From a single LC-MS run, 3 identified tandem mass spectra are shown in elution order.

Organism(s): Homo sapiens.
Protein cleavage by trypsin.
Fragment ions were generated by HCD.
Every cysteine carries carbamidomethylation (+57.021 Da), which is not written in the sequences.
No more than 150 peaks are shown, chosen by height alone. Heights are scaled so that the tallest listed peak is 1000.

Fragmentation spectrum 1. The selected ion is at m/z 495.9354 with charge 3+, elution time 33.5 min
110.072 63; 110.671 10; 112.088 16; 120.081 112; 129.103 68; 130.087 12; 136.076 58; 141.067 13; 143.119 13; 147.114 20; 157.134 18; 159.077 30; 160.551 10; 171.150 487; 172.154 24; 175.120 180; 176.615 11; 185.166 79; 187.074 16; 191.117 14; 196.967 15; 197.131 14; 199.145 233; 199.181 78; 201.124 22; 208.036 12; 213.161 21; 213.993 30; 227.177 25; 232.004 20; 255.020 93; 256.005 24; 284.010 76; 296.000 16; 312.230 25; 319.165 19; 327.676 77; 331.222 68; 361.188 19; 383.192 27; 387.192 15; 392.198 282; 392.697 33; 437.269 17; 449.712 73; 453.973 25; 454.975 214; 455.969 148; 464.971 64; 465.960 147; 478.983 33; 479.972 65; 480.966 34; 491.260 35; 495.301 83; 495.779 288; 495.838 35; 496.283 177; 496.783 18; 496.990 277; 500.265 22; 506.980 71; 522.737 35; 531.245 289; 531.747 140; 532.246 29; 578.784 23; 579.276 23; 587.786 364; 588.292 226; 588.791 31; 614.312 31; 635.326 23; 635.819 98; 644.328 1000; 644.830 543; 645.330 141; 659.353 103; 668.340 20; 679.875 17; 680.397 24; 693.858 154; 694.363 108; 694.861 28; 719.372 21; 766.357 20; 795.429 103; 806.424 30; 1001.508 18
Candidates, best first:
* VVLLYDEHGERR 99%
Calculated mass: 1484.7736 Da
Precursor error: +7.3 ppm
Organism: Homo sapiens
Neutral mass: 1484.784 Da
Peak assignments:
110.072 → immonium H
112.088 → immonium R-NH3
136.076 → immonium Y
159.077 → int GE-CO
171.150 → a2
172.154 → a2 iso1
175.120 → y1
185.166 → int VL-CO
187.074 → int GE
199.145 → b2
199.181 → int LL-CO
213.161 → int VL
227.177 → int LL
312.230 → b3
319.165 → y5-NH3²⁺
327.676 → y5²⁺
331.222 → y2
383.192 → y6-H2O²⁺
392.198 → y6²⁺
392.697 → y6²⁺ iso1
449.712 → y7²⁺
531.245 → y8²⁺
531.747 → y8²⁺ iso1
532.246 → y8²⁺ iso2
578.784 → y9-H2O²⁺
579.276 → y9-NH3²⁺
587.786 → y9²⁺
588.292 → y9²⁺ iso1
588.791 → y9²⁺ iso2
635.326 → y10-H2O²⁺
635.819 → y10-NH3²⁺
644.328 → y10²⁺
644.830 → y10²⁺ iso1
645.330 → y10²⁺ iso2
693.858 → y11²⁺
694.363 → y11²⁺ iso1
694.861 → y11²⁺ iso2
766.357 → y6-NH3

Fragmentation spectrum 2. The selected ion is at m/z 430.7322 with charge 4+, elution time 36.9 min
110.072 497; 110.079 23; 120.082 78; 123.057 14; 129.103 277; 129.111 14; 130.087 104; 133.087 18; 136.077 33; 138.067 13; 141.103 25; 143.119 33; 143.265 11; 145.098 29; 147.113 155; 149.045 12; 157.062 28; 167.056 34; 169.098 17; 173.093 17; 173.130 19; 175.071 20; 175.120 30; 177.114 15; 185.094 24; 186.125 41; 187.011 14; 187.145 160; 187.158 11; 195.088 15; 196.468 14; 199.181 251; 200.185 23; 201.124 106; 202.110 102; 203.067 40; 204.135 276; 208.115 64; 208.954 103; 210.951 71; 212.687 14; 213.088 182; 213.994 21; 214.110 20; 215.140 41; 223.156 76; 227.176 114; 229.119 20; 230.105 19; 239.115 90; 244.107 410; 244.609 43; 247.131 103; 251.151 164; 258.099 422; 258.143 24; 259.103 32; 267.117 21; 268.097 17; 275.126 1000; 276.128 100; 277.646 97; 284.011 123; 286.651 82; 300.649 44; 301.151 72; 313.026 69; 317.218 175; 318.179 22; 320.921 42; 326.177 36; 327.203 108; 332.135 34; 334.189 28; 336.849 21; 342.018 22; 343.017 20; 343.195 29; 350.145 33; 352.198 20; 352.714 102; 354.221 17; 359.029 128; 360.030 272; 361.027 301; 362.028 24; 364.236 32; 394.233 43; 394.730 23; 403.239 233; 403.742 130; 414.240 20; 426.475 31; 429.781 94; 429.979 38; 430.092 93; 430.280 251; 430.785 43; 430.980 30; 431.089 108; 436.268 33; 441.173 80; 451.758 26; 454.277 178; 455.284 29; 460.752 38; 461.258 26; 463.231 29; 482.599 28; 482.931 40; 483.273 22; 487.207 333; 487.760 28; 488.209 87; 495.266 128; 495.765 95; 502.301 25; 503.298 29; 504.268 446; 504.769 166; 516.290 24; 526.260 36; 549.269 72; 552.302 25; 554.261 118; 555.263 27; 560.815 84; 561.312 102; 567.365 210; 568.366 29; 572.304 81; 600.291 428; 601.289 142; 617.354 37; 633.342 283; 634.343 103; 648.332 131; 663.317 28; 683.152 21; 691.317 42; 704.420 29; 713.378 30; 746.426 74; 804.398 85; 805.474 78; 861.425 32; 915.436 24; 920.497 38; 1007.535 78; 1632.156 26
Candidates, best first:
* HHPDLLSDTHLHLGK 99%
Calculated mass: 1718.8853 Da
Precursor error: +8.4 ppm
Organism: Homo sapiens
Neutral mass: 1718.900 Da
Peak assignments:
110.072 → immonium H
129.103 → y1-H2O
130.087 → y1-NH3
138.067 → b2²⁺
147.113 → y1
173.130 → int LS-CO
175.071 → int SD-CO
185.094 → int PD-CO
186.125 → y2-H2O
199.181 → int LL-CO
200.185 → int LL-CO iso1
201.124 → int LS
203.067 → int SD
204.135 → y2
213.088 → int PD
223.156 → int HL-CO
227.176 → int LL
229.119 → int DL
239.115 → int TH
244.107 → b4²⁺
244.609 → b4²⁺ iso1
247.131 → a2
251.151 → int HL
275.126 → b2
276.128 → b2 iso1
300.649 → b5²⁺
317.218 → y3
334.189 → int THL-H2O
350.145 → int HPD
352.198 → int THL
352.714 → y6²⁺
364.236 → int LHL
394.233 → y7-H2O²⁺
403.239 → y7²⁺
403.742 → y7²⁺ iso1
426.475 → precursor-NH3⁴⁺
436.268 → y4-H2O
441.173 → int SDTH
454.277 → y4
455.284 → y4 iso1
460.752 → y8²⁺
461.258 → y8²⁺ iso1
463.231 → int HPDL
482.599 → y13³⁺
482.931 → y13³⁺ iso1
487.207 → b4
488.209 → b4 iso1
495.266 → y9-H2O²⁺
495.765 → y9-H2O²⁺ iso1
504.268 → y9²⁺
504.769 → y9²⁺ iso1
552.302 → y10-NH3²⁺
560.815 → y10²⁺
561.312 → y10²⁺ iso1
567.365 → y5
568.366 → y5 iso1
600.291 → b5
601.289 → b5 iso1
617.354 → y11²⁺
704.420 → y6
713.378 → b6
805.474 → y7
915.436 → b8
920.497 → y8
1007.535 → y9

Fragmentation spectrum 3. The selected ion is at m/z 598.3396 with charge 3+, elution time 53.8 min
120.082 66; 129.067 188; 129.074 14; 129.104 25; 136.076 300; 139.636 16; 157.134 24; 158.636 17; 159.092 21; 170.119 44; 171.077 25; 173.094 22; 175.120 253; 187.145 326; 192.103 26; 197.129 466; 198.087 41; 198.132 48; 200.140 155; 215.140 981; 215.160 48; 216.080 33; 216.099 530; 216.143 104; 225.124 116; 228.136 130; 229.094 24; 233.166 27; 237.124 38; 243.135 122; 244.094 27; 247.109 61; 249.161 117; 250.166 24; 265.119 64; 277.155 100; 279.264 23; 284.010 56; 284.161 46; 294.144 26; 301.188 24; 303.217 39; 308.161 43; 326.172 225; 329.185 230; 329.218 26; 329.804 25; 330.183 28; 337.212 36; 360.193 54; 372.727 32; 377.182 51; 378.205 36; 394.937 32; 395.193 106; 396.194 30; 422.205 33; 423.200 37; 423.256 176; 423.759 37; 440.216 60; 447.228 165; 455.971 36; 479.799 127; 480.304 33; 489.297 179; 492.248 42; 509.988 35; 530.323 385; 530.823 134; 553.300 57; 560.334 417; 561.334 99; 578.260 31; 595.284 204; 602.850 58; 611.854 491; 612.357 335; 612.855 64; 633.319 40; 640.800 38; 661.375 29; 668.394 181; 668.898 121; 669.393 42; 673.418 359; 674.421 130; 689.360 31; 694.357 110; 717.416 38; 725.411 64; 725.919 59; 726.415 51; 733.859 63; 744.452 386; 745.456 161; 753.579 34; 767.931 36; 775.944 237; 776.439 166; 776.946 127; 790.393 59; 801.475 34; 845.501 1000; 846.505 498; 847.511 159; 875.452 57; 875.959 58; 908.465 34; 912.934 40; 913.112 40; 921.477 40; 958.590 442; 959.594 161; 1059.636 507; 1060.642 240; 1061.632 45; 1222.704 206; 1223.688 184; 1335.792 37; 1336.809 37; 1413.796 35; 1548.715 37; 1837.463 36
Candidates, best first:
* EITNLYTITALAWKR 99%
Calculated mass: 1791.9883 Da
Precursor error: +4.8 ppm
Organism: Homo sapiens
Neutral mass: 1791.997 Da
Peak assignments:
136.076 → immonium Y
159.092 → immonium W
173.094 → int TA
175.120 → y1
198.087 → int TN-H2O
200.140 → int NL-CO
215.140 → a2
216.099 → int TN
225.124 → b2-H2O
228.136 → int NL
237.124 → int YT-CO
243.135 → b2
247.109 → int YT-H2O
249.161 → int LY-CO
250.166 → int LY-CO iso1
265.119 → int YT
277.155 → int LY
303.217 → y2
326.172 → b3-H2O
329.185 → int ITN
337.212 → y5²⁺
360.193 → int LYT-H2O
372.727 → y6²⁺
378.205 → int LYT
423.256 → y7²⁺
423.759 → y7²⁺ iso1
440.216 → b4-H2O
479.799 → y8²⁺
480.304 → y8²⁺ iso1
489.297 → y3
492.248 → int TNLY
530.323 → y9²⁺
530.823 → y9²⁺ iso1
553.300 → b5-H2O
560.334 → y4
561.334 → y4 iso1
602.850 → y10-H2O²⁺
611.854 → y10²⁺
612.357 → y10²⁺ iso1
612.855 → y10²⁺ iso2
668.394 → y11²⁺
668.898 → y11²⁺ iso1
669.393 → y11²⁺ iso2
673.418 → y5
674.421 → y5 iso1
725.411 → y12²⁺
744.452 → y6
745.456 → y6 iso1
775.944 → y13²⁺
776.439 → y13²⁺ iso1
776.946 → y13²⁺ iso2
845.501 → y7
846.505 → y7 iso1
847.511 → y7 iso2
958.590 → y8
959.594 → y8 iso1
1059.636 → y9
1060.642 → y9 iso1
1222.704 → y10
1335.792 → y11